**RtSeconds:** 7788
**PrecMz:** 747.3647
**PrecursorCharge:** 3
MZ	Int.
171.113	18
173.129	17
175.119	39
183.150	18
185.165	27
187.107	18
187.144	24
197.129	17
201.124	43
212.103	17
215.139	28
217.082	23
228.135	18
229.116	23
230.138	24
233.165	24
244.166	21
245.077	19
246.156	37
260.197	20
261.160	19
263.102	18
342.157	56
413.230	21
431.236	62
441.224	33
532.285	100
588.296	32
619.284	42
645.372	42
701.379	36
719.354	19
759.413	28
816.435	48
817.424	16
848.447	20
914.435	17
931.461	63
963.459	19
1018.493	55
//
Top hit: FGHVFLFDTGTSN[+0.9840]GNLTGQAR, probability 98%
Explained intensity: 70%; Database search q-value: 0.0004; Source protein: Actin-interacting protein 1 (unc-78, Q11176); Protein positions: 128-148; Species: Caenorhabditis elegans
Peak annotations:
- y1, 175.119
- internal LT-CO, 187.144
- internal LT-H2O, 197.129
- internal LT, 215.139
- internal DT, 217.082
- internal NL, 228.135
- internal FL-CO, 233.165
- y2, 246.156
- internal FL, 261.160
- internal FD, 263.102
- b3, 342.157
- y4-H2O, 413.230
- y4, 431.236
- b4, 441.224
- y5, 532.285
- b5, 588.296
- y6, 645.372
- b6, 701.379
- y7, 759.413
- y8, 816.435
- b7, 848.447
- y9-NH3, 914.435
- y9, 931.461
- y10, 1018.493

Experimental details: Organisms in this study: Caenorhabditis elegans and Homo sapiens. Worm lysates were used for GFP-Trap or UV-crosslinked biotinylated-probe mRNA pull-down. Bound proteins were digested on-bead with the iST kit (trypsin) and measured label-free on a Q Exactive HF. Digestion: trypsin. The measurements used Q Exactive HF as the mass spectrometer and HCD for fragmentation.